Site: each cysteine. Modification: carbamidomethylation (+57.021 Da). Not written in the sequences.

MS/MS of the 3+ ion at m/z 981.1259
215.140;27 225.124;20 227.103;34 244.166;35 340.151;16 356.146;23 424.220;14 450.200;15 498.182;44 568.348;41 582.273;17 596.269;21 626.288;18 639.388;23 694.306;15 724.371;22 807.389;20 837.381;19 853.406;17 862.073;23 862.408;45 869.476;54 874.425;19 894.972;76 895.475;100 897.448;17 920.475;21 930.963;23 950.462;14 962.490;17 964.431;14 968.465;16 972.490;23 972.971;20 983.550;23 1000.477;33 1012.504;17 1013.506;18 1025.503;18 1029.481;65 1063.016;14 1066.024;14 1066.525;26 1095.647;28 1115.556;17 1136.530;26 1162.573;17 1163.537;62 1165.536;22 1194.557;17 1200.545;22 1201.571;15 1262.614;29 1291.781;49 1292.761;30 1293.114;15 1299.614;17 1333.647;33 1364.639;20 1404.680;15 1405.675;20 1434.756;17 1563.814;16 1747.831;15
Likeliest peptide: ELDPTNM[+15.9949]TYITNQAAVYFEKGDYNK
Match probability: 99%
Lower-ranked matches: nothing close
Modifications: oxidation on M7; Theoretical neutral mass: 2940.3488 Da; Source protein: Stress-induced-phosphoprotein 1 (STIP1, P31948); Protein's organism: Homo sapiens; Residues whose order the peaks leave open: E1-D3, P4-N6, T11-Q13, G21-D22, Y23-K25
Annotation: 1163.537 [y9] | 862.408 [y22+++ 13C] | 1000.477 [y8] | 1333.647 [y11] | 1262.614 [y10] | 215.140 [a2] | 1136.530 [y19++] | 930.963 [y16++] | 862.073 [y22+++] | 724.371 [y6] | 596.269 [y5] | 225.124 [b2-H2O] | 1405.675 [y12 13C] | 874.425 [y15++] | 853.406 [y7] | 582.273 [y9++] | 1012.504 [y17++] | 340.151 [b3-H2O] | 1404.680 [y12] | 1747.831 [y15] | 424.220 [y3] | 1063.016 [y18++]

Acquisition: Species in the dataset: Homo sapiens and Mus musculus. Sample details: strain: hiPSC-derived induced neurons; material: induced neurons; time: 3 weeks; extract: postsynaptic density fraction. Enzymatic digestion was performed using trypsin. Instrument used: Q Exactive. Fragmentation used: HCD.